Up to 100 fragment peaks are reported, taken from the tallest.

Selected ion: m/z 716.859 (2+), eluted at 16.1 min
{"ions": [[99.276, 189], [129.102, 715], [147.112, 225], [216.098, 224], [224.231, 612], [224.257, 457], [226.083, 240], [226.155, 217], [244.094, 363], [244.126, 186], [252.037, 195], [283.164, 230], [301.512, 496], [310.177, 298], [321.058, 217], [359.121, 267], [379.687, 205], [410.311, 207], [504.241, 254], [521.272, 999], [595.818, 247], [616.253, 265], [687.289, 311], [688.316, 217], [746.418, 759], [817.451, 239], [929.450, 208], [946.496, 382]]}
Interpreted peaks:
- 147.112: y1
- 310.177: y2
- 521.272: y4
- 746.418: y6
- 817.451: y7
- 946.496: y8
- 244.094: b2
- 359.121: b3
- 616.253: b5
- 687.289: b6
- 129.102: y1-H2O
- 504.241: y4-NH3
- 226.083: b2-H2O
- 216.098: a2
- 226.155: int(PK)
- 244.126: int(DK)
Best hit: NEDKEAPKPNYK, probability 99%
Modified residues: none | Matched intensity: 63% | Bond coverage: 8 of 11 | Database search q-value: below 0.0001

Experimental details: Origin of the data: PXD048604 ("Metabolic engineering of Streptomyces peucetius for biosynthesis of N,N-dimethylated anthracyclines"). The sample was sourced from Streptomyces peucetius subsp. caesius. The sample was digested using trypsin. Fragmentation by HCD; spectra measured on Q Exactive HF.